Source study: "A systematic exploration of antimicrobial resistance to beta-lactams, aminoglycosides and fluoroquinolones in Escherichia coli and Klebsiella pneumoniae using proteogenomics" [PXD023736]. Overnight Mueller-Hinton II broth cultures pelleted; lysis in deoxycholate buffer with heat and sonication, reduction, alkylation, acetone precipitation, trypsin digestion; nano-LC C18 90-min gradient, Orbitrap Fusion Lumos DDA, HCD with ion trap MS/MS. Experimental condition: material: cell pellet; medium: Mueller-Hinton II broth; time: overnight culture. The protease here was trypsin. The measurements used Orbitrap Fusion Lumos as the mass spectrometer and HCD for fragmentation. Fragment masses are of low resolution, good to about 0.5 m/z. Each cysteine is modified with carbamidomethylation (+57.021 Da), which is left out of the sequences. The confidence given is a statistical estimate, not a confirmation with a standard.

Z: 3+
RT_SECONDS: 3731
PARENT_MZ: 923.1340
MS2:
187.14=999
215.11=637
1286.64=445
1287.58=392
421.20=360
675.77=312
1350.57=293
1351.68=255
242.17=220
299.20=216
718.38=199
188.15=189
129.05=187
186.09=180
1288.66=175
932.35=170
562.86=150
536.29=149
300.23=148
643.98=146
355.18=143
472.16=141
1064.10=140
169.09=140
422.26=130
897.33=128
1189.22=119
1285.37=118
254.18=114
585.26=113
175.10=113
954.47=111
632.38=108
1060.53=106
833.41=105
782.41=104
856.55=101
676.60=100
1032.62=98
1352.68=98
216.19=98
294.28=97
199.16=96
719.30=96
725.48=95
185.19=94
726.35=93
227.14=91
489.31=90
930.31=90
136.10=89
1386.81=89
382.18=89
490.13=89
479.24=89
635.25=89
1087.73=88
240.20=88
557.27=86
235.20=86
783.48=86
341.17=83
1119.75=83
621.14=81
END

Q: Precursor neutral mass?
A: With 1.00728 as the proton mass, (m/z − 1.00728) × 3 = 2766.380 Da.

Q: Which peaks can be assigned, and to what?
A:
immonium Y: 136.10
y1: 175.10
a2: 187.14
b2: 215.11
y3: 421.20
y3 M+1: 422.26
y4: 536.29
y9^2: 562.86
y5: 635.25
y11^2: 675.77
y12^2: 725.48
y6: 782.41
a8: 833.41
y7: 897.33
y17^2: 954.47
y19^2: 1064.10
y11: 1350.57
y11 M+1: 1351.68

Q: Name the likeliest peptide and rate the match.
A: TLLGQQGYGTLADVPEKVDM[Oxidation]VDVFR
Posterior probability: 0.99

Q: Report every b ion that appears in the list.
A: b2.

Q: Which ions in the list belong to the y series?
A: y1, y3, y4, y5, y6, y7, y9, y11, y12, y17 and y19.

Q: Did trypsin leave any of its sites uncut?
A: The sequence shows 1: after K17.